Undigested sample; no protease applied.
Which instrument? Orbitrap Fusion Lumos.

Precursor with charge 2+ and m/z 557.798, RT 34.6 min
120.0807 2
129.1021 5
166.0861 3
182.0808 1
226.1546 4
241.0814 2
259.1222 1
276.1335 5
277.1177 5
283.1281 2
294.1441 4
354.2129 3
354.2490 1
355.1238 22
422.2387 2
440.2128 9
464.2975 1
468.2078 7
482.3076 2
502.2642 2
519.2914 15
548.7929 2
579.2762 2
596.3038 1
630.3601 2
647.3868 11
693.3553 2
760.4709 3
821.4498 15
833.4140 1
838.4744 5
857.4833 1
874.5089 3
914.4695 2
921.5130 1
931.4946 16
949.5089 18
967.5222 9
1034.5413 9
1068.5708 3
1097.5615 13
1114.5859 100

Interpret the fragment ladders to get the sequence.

The precursor ion (m/z 557.798, charge 2+) has a neutral mass of 1113.581 Da.

y ions read from the C-terminal end; the starting point is water plus a proton (19.018):
y1 166.0861: +147.0683 = F
y2 294.1441: +128.0580 = Q
y3 422.2387: +128.0946 = K
y4 519.2914: +97.0527 = P
y5 647.3868: +128.0954 = K
y6 760.4709: +113.0841 = L/I
y7 874.5089: +114.0380 = N
Remaining mass between the last y ion and MH+: 240.08 = a gap that fits C + H (order open)

Reading the b ions from the N-terminus, with a proton (1.007) as the start:
b2 241.0814: +240.0741 = a gap that fits C + H (order open)
b3 355.1238: +114.0424 = N
b4 468.2078: +113.0840 = L/I
b5 596.3038: +128.0960 = K
b6 693.3553: +97.0515 = P
b7 821.4498: +128.0945 = K
b8 949.5089: +128.0591 = Q
Gap from the last b ion to MH+ - H2O: 147.07 = F

What the steps support is <gap 240.0741>NLKPKQF; they leave the rest open. L is written for L/I.

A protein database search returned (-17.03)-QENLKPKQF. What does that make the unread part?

(-17.03)-QE weighs 240.075, for the gap of 240.0741.
Whole peptide: calculated 1113.582 Da, measured 1113.581.

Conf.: secure
Assignments:
- 166.0861: y1
- 294.1441: y2
- 422.2387: y3
- 519.2914: y4
- 647.3868: y5
- 760.4709: y6
- 874.5089: y7
- 241.0814: b2
- 355.1238: b3
- 468.2078: b4
- 596.3038: b5
- 693.3553: b6
- 821.4498: b7
- 949.5089: b8
- 276.1335: y2-H2O
- 277.1177: y2-NH3
- 502.2642: y4-NH3
- 630.3601: y5-NH3
- 857.4833: y7-NH3
- 579.2762: b5-NH3
- 931.4946: b8-H2O
- 440.2128: a4
- 921.5130: a8
- 548.7929: p-H2O^2
- 1114.5859: p
- 226.1546: internal KP
- 354.2129: internal PKQ
- 354.2490: internal KPK
- 482.3076: internal KPKQ
- 120.0807: immonium F